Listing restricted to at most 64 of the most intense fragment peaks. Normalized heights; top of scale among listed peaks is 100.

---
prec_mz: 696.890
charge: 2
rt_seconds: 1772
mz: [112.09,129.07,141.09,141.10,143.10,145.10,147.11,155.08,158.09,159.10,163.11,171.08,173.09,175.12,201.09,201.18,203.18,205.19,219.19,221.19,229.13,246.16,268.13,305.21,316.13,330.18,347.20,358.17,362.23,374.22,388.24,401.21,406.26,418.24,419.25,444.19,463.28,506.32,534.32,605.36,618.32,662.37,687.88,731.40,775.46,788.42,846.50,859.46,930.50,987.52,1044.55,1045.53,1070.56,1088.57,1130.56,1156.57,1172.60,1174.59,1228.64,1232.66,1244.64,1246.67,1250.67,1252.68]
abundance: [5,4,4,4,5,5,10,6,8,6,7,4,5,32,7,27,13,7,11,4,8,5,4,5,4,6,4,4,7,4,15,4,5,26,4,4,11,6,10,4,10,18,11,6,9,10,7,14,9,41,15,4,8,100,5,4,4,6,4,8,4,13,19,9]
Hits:
#1 (itraq8)-TGAAGIAEATAR (99%)
Modified residues: an iTRAQ 8-plex tag on the N-terminus
Calculated monoisotopic mass: 1391.7675 Da
Bond coverage: 11 of 11
Observed mass: 1391.765 Da
Order not shown by the fragments: none
Annotated peaks:
imm. R-17 112.09
GA internal 129.07
AT-18 internal 155.08
y1-17 158.09
AT internal 173.09
y1 175.12
AE internal 201.09
y2-17 229.13
y2 246.16
y3-17 330.18
y3 347.20
y4-17 401.21
b1 406.26
y4 418.24
b2 463.28
a3 506.32
b3 534.32
b4 605.36
y6 618.32
b5 662.37
p-18(2+) 687.88
y7 731.40
b6 775.46
y8 788.42
b7 846.50
y9 859.46
y10 930.50
y11 987.52

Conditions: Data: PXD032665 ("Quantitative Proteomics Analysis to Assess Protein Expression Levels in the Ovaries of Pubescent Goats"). The sample originates from Capra hircus. The proteins had been digested by trypsin. The mass spectrometer was Q Exactive HF.